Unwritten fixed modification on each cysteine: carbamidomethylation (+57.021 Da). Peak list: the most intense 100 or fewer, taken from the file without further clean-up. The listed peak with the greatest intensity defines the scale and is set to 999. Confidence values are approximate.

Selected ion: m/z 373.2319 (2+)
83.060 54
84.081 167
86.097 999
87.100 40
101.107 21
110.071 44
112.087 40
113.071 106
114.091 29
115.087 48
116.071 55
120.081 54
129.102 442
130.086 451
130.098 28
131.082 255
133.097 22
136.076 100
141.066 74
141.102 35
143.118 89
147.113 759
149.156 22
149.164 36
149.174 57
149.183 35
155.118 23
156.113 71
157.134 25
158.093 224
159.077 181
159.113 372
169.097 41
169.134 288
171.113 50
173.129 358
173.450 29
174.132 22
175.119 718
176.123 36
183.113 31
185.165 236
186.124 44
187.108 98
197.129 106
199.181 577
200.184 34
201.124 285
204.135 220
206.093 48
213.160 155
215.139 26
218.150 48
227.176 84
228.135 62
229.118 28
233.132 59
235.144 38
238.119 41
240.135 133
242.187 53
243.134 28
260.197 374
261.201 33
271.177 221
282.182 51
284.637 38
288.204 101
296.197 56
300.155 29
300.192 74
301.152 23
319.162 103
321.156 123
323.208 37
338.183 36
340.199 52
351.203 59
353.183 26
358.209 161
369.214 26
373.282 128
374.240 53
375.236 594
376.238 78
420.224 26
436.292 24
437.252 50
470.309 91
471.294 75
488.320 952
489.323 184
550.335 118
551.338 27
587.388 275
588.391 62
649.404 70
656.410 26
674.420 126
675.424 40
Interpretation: ASVLSIR
Certainty: secure, 99%
Modifications: none | Precursor mass error: -0.2 ppm | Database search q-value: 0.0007 | Protein: ABC transporter, permease protein (dppC3, D5RBV1) | Residues: 171-177 | Organism: Fusobacterium nucleatum | Order not fixed by the main ion series: none
Annotated peaks: 86.097 [imm. L/I]; 87.100 [imm. L/I iso1]; 112.087 [imm. R-NH3]; 131.082 [a2]; 141.066 [b2-H2O]; 158.093 [y1-NH3]; 159.077 [b2]; 175.119 [y1]; 176.123 [y1 iso1]; 240.135 [b3-H2O]; 271.177 [y2-NH3]; 282.182 [SVL-H2O internal]; 288.204 [y2]; 300.192 [SVL internal]; 358.209 [y3-NH3]; 375.236 [y3]; 376.238 [y3 iso1]; 470.309 [y4-H2O]; 471.294 [y4-NH3]; 488.320 [y4]; 489.323 [y4 iso1]; 587.388 [y5]; 588.391 [y5 iso1]; 656.410 [y6-H2O]; 674.420 [y6]; 675.424 [y6 iso1]

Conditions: The origin of the sample is Fusobacterium nucleatum subsp. nucleatum ATCC 23726. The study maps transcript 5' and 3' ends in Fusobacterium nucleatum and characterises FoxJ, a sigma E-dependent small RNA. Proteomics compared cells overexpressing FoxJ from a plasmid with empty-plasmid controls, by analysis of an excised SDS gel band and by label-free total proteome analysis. Sample details: strain: ATCC 23726; material: cells; genome: NZ_CP028109.1. The enzyme used for digestion was trypsin. The fragmentation method was HCD, and the measurements were made on Orbitrap Fusion.